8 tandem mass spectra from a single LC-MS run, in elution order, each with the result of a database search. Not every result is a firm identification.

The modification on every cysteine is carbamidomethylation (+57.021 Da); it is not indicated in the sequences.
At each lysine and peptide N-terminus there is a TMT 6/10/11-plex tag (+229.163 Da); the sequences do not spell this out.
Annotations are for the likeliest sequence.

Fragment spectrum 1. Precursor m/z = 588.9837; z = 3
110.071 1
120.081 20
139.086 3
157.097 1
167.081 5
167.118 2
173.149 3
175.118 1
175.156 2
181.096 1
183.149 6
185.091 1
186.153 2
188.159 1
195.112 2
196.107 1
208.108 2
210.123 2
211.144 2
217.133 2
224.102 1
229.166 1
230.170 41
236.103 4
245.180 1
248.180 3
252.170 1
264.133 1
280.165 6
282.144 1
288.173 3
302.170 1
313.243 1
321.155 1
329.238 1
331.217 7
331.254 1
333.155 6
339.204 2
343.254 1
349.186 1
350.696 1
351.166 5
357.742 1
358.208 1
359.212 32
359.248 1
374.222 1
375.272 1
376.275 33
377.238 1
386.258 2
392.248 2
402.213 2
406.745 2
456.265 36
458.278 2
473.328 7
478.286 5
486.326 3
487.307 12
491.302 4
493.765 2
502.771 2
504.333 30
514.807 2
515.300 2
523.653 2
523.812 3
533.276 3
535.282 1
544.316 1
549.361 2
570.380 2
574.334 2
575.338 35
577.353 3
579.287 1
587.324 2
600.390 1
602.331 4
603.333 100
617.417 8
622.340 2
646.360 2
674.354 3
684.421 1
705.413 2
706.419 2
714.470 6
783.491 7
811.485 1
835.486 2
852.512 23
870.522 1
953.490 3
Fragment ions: 376.275: y1 +K, 504.333: y2 +Q, 617.417: y3 +L, 714.470: y4 +P, 357.742: y4²⁺, 533.276: y7²⁺ +PSS(ph), 359.212: b1 +E, 456.265: b2 +P, 603.333: b3 +F, 359.248: y1-NH3, 486.326: y2-H2O, 487.307: y2-NH3, 600.390: y3-NH3, 783.491: y5-H3PO4, 392.248: y5-H3PO4²⁺, 870.522: y6-H3PO4, 953.490: b7-H3PO4, 331.217: a1, 575.338: a3, 157.097: int(PS-CO), 167.081: int(PS-H2O), 167.118: int(PP-CO), 183.149: int(PL-CO), 185.091: int(PS), 195.112: int(PP), 211.144: int(PL), 264.133: int(PPS-H2O), 282.144: int(PPS), 339.204: int(PLQ), 120.081: imm(F), 230.170: cleaved tag
Candidates, best first:
#1 EPFPPSS(ph)PLQK - 95%

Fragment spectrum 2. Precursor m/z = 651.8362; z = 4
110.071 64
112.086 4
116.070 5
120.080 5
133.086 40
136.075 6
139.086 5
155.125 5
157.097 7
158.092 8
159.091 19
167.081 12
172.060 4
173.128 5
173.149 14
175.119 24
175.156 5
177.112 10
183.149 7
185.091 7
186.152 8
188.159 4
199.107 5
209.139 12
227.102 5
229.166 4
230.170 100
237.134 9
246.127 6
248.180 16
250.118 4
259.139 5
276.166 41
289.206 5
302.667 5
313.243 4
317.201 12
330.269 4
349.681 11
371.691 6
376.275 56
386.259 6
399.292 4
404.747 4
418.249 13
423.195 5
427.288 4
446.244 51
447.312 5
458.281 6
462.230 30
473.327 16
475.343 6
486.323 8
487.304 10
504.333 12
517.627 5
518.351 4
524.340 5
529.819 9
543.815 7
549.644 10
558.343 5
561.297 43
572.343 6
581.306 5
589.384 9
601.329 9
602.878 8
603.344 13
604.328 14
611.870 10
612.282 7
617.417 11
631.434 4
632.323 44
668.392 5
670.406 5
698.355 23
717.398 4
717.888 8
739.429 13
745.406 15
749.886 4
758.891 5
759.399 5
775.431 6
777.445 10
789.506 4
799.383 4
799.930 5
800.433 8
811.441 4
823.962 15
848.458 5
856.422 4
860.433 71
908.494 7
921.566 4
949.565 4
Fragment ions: 175.119: y1 +R, 276.166: y2 +T, 462.230: y4 +GE, 561.297: y5 +V, 698.355: y6 +H, 349.681: y6²⁺, 811.441: y7 +L, 908.494: y8 +P, 317.201: b1 +S, 446.244: b2 +E, 632.323: b3 +W, 745.406: b4 +L, 860.433: b5 +D, 158.092: y1-NH3, 259.139: y2-NH3, 775.431: y12-H3PO4²⁺, 823.962: y13-H3PO4²⁺, 799.930: b10-H3PO4²⁺, 848.458: b11-H3PO4²⁺, 289.206: a1, 418.249: a2, 604.328: a3, 157.097: int(VG), 167.081: int(PS-H2O), 185.091: int(PS), 209.139: int(HV-CO), 237.134: int(HV), 423.195: int(HVGE), 486.323: int(QK), 670.406: int(PSQK), 110.071: imm(H), 112.086: imm(R-NH3), 159.091: imm(W), 230.170: cleaved tag, 800.433: b10-H3PO4²⁺ M+1
Candidates, best first:
#1 SEWLDPSQKS(ph)PLHVGETR - 65%
#2 SEWLDPS(ph)QKSPLHVGETR - 30%
The peaks do not settle the modification site.

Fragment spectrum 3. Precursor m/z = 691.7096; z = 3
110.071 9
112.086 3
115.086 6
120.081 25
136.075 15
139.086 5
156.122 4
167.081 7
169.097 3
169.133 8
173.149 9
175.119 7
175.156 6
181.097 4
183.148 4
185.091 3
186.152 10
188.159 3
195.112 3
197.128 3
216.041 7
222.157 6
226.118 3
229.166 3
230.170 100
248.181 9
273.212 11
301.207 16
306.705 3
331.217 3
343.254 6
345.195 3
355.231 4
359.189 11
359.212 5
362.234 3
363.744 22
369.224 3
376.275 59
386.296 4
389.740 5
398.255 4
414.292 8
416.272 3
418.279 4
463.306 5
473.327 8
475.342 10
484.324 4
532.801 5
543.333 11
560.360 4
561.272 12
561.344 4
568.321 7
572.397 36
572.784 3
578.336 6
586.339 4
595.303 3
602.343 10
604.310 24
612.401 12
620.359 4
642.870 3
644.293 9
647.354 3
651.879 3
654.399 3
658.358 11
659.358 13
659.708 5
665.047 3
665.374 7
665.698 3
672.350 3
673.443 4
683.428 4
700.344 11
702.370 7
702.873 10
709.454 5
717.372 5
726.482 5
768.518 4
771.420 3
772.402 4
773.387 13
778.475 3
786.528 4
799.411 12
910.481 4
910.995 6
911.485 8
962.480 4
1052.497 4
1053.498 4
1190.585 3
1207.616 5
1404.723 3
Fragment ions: 376.275: y1 +K, 475.342: y2 +V, 572.397: y3 +P, 359.212: b1 +E, 561.272: b3 +SD, 717.372: b4 +R, 359.189: b4²⁺, 1207.616: b8, 604.310: b8²⁺, 768.518: y5-H3PO4, 700.344: b4-NH3, 799.411: b5-NH3, 962.480: b6-NH3, 1190.585: b8-NH3, 595.303: b8-H2O²⁺, 702.370: b10-H3PO4²⁺, 331.217: a1, 112.086: imm(R-NH3), 136.075: imm(Y), 230.170: cleaved tag, 702.873: b10-H3PO4²⁺ M+1
Candidates, best first:
#1 ESDRVYLDLT(ph)PVK - 90%

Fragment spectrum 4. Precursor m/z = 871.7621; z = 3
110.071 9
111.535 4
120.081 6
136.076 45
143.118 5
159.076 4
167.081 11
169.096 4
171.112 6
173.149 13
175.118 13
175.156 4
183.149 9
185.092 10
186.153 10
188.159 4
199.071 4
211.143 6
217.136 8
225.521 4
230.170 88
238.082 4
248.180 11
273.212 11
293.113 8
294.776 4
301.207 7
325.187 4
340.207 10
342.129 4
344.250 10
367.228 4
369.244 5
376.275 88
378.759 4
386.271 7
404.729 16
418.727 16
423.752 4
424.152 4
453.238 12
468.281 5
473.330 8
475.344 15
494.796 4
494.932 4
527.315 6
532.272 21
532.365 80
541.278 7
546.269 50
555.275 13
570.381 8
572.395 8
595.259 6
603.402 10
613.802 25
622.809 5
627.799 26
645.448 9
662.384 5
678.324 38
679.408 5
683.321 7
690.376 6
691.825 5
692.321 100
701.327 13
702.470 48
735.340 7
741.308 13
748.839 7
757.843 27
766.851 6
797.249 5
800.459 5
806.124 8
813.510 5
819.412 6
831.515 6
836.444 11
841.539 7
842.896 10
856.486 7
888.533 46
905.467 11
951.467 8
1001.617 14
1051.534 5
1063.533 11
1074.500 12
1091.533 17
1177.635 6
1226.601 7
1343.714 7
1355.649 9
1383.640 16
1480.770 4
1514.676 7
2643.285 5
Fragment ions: 376.275: y1 +K, 475.344: y2 +V, 532.365: y3 +G, 645.448: y4 +L, 702.470: y5 +G, 831.515: y6 +E, 888.533: y7 +G, 1001.617: y8 +L, 386.271: b1 +R, 836.444: b5, 418.727: b5²⁺, 595.259: b8²⁺ +S(ph)GE, 741.308: b10²⁺ +YE, 813.510: y6-H2O, 527.315: b3-NH3, 690.376: b4-NH3, 819.412: b5-NH3, 905.467: b6-H3PO4, 453.238: b6-H3PO4²⁺, 1091.533: b8-H3PO4, 546.269: b8-H3PO4²⁺, 627.799: b9-H3PO4²⁺, 1383.640: b10-H3PO4, 692.321: b10-H3PO4²⁺, 1514.676: b11-H3PO4, 757.843: b11-H3PO4²⁺, 842.896: b13-H3PO4²⁺, 143.118: int(LG-CO), 159.076: int(TG), 171.112: int(LG), 293.113: int(YE), 424.152: int(YEM), 136.076: imm(Y), 230.170: cleaved tag
Candidates, best first:
#1 RTGYES(ph)GEYEMLGEGLGVK - 99%

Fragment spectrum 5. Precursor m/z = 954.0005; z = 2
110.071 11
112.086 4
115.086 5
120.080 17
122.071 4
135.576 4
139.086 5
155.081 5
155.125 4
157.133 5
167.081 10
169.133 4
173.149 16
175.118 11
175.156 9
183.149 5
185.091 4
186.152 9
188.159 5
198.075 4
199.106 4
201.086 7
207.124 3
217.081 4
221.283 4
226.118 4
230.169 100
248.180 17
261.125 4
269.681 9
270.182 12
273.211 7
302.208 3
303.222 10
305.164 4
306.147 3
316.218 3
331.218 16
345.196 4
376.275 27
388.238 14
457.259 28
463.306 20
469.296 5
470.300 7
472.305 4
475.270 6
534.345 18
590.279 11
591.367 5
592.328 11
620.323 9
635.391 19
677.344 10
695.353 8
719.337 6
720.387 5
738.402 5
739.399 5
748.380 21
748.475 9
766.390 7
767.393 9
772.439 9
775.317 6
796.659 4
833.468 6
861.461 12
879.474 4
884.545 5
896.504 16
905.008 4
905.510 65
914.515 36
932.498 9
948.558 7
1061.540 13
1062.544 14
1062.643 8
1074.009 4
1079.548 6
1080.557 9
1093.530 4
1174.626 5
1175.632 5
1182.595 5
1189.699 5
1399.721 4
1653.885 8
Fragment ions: 376.275: y1 +K, 463.306: y2 +S, 534.345: y3 +A, 635.391: y4 +T, 748.475: y5 +I, 948.558: y7 +AE, 1189.699: y10 +GAL, 331.218: b1 +T, 388.238: b2 +G, 775.317: b5 +S(ph)YG, 457.259: b3-H3PO4, 620.323: b4-H3PO4, 677.344: b5-H3PO4, 748.380: b6-H3PO4, 861.461: b7-H3PO4, 932.498: b8-H3PO4, 1061.540: b9-H3PO4, 1174.626: b10-H3PO4, 303.222: a1, 905.008: p-H3PO4²⁺, 230.169: cleaved tag, 1062.544: b9-H3PO4 M+1, 1175.632: b10-H3PO4 M+1
Candidates, best first:
#1 TGS(ph)YGALAEITASK - 99%

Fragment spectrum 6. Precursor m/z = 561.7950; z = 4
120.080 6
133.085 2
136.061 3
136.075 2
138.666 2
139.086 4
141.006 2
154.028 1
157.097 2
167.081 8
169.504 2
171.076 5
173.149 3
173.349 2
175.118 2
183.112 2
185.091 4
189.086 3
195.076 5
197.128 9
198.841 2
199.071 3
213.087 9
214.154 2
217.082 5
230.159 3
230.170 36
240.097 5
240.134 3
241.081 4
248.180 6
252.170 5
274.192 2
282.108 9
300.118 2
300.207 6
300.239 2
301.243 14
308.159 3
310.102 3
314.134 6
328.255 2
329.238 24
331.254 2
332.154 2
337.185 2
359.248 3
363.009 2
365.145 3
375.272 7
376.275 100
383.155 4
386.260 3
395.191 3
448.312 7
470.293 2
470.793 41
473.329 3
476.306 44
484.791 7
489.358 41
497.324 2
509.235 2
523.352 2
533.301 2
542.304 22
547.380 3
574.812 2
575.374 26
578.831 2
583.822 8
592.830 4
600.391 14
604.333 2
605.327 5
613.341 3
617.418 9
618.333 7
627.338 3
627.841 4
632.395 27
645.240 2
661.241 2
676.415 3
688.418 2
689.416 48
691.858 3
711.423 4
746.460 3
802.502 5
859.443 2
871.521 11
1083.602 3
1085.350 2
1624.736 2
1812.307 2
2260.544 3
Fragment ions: 376.275: y1 +K, 489.358: y2 +I, 617.418: y3 +Q, 746.460: y4 +E, 329.238: b1 +V, 476.306: b2 +F, 575.374: b3 +V, 632.395: b4 +G, 689.416: b5 +G, 802.502: b6 +L, 359.248: y1-NH3, 600.391: y3-NH3, 871.521: b7-H3PO4, 1083.602: b9-H3PO4, 301.243: a1, 448.312: a2, 547.380: a3, 157.097: int(VG), 171.076: int(TS-H2O), 185.091: int(PD-CO), 189.086: int(TS), 199.071: int(DT-H2O), 213.087: int(PD), 217.082: int(DT), 314.134: int(PDT), 120.080: imm(F), 230.170: cleaved tag
Candidates, best first:
#1 VFVGGLS(ph)PDTSEEQIK - 99%

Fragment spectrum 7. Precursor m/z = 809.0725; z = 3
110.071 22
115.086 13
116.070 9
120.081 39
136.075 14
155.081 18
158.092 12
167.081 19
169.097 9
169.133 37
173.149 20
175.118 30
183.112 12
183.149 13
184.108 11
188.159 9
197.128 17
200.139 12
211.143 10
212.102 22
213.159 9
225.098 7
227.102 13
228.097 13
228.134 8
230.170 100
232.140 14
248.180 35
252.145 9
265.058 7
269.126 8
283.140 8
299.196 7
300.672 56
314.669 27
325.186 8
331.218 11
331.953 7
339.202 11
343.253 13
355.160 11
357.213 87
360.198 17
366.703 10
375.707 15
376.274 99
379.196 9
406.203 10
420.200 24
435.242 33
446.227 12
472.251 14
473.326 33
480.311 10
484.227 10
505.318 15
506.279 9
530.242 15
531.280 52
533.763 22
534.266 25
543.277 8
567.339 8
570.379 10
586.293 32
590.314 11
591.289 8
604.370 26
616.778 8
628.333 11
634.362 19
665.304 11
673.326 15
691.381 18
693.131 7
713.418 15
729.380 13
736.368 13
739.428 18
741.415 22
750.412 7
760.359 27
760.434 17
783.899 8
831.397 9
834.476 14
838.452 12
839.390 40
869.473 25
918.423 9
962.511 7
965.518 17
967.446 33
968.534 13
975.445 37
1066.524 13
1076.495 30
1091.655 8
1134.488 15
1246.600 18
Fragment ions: 175.118: y1 +R, 232.140: y2 +G, 360.198: y3 +Q, 586.293: y5 +PE, 673.326: y6 +S, 760.359: y7 +S, 831.397: y8 +A, 918.423: y9 +S, 975.445: y10 +G, 1076.495: y11 +T, 1246.600: y13 +AV, 331.218: b1 +T, 839.390: b5, 967.446: b6 +Q, 1066.524: b7 +V, 158.092: y1-NH3, 530.242: y11-NH3²⁺, 531.280: b3-H3PO4, 628.333: b4-H3PO4, 741.415: b5-H3PO4, 869.473: b6-H3PO4, 968.534: b7-H3PO4, 339.202: int(PIQ), 355.160: int(PEQ), 230.170: cleaved tag
Candidates, best first:
#1 TMS(ph)PIQVLAVTGSASSPEQGR - 99%

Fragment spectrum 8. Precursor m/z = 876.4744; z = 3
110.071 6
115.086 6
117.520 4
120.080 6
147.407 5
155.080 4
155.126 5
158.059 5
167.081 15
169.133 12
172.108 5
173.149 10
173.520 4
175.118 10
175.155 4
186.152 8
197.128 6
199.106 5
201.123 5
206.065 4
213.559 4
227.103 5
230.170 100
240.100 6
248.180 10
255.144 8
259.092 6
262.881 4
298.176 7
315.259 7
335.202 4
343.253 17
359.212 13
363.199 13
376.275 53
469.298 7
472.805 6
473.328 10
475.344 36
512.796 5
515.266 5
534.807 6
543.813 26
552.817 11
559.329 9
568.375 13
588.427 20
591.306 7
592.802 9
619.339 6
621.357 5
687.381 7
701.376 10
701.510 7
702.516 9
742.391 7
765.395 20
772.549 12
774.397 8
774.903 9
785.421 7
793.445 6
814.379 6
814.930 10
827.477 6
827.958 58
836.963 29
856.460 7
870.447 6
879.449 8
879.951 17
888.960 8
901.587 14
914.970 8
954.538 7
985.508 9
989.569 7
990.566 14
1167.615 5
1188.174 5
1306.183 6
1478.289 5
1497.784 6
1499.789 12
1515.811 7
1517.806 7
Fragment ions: 376.275: y1 +K, 475.344: y2 +V, 588.427: y3 +I, 701.510: y4 +L, 772.549: y5 +A, 901.587: y6 +E, 359.212: b1 +E, 592.802: b6²⁺, 814.379: b10²⁺, 621.357: y9-NH3²⁺, 515.266: b3-H3PO4, 543.813: b6-H3PO4²⁺, 765.395: b10-H3PO4²⁺, 814.930: b11-H3PO4²⁺, 879.449: b12-H3PO4²⁺, 914.970: b13-H3PO4²⁺, 230.170: cleaved tag, 879.951: b12-H3PO4²⁺ M+1
Candidates, best first:
#1 ESS(ph)KVDANEEVEALIVK - 60%
#2 ES(ph)SKVDANEEVEALIVK - 35%
The peaks do not settle the modification site.

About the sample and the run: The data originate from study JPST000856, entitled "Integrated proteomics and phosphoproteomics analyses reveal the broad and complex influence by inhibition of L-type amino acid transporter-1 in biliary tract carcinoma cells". Material from Homo sapiens was analysed. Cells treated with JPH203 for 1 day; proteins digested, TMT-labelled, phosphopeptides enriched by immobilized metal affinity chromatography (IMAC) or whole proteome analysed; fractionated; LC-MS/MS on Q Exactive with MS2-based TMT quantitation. Conditions of this sample: strain: HuCCT1; material: biliary tract cancer cells; extract: IMAC phosphopeptide enrichment. Enzyme used for proteolysis: trypsin. Acquired on Q Exactive.